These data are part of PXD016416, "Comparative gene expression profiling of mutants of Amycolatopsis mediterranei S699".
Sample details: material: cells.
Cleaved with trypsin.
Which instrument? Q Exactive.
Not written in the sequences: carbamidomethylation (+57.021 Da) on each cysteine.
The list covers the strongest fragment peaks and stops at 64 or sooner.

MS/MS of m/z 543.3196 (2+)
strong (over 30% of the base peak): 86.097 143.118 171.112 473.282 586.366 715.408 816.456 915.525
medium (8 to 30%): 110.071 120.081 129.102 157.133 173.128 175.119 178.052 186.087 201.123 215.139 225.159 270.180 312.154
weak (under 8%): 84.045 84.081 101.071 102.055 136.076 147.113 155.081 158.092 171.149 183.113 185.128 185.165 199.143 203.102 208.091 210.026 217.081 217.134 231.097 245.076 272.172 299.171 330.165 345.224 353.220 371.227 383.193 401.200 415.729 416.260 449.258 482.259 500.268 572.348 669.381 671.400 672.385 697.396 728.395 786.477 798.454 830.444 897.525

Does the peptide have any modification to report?
No, there is none to report.

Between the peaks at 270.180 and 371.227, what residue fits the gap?
A difference of 101.047 is observed; it matches threonine (T), residue mass 101.048.

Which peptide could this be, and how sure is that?
AVVTEIGAGLR [confident, 99%]

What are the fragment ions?
y8 = 816.456; a2 = 143.118; b2 = 171.112; y9 = 915.525; y6 = 586.366; y5 = 473.282; y7 = 715.408; immonium L/I = 86.097; y1 = 175.119; internal VT = 201.123; internal VT-CO = 173.128; b3 = 270.180; internal GAG = 186.087; internal VTE-H2O = 312.154; y3 = 345.224; internal VTE = 330.165; internal VT-H2O = 183.113; b4 = 371.227; internal TE = 231.097; immonium E = 102.055; b5-H2O = 482.259; y4 = 416.260; y9-H2O++ = 449.258; internal IGAG = 299.171; immonium E-H2O = 84.045; b4-H2O = 353.220; y7-H2O = 697.396; internal TE-CO = 203.102; b5 = 500.268; internal VV = 199.143; internal TEIG = 401.200; y1-NH3 = 158.092; internal VV-CO = 171.149

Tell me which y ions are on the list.
y1, y3, y4, y5, y6, y7, y8 and y9.

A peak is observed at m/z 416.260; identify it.
Identity of m/z 416.260: y4 - the last 4 residues (AGLR), charge 1+.

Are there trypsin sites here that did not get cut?
It has none.